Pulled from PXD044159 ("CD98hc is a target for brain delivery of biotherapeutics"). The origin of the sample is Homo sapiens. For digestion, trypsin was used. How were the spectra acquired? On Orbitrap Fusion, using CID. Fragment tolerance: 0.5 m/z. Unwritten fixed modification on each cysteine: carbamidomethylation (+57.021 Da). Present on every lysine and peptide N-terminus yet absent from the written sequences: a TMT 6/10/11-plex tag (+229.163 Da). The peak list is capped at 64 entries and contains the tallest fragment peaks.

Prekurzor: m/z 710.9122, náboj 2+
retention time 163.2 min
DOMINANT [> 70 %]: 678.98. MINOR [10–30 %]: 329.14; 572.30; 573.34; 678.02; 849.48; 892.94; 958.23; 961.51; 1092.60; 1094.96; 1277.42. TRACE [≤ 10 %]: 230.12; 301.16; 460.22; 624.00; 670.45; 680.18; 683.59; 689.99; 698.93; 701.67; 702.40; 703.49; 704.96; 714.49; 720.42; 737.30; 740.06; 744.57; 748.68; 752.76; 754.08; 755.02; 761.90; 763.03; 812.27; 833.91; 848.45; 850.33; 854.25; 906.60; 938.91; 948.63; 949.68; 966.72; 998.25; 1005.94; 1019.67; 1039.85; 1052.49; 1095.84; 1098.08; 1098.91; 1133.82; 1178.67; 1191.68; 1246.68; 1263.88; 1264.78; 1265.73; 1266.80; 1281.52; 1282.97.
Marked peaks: 572.30 is y5 | 848.45 is y7 +FE | 961.51 is y8 +L | 1092.60 is y9 +M | 329.14 is b1 +V | 460.22 is b2 +M | 573.34 is b3 +L | 720.42 is b4 +F | 849.48 is b5 +E | 948.63 is b6 +V | 1019.67 is b7 +A | 1246.68 is b9 +NL | 301.16 is a1 | 701.67 is prec-H2O(2+) | 850.33 is b5 13C
Best candidate: VMLFEVANLR
Estimated confidence: 0.99
Share of listed intensity explained: 27%; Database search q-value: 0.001; Taxon: Homo sapiens; Peptide ends: one end was not made by the enzyme; Stretches of unproven order: N8-L9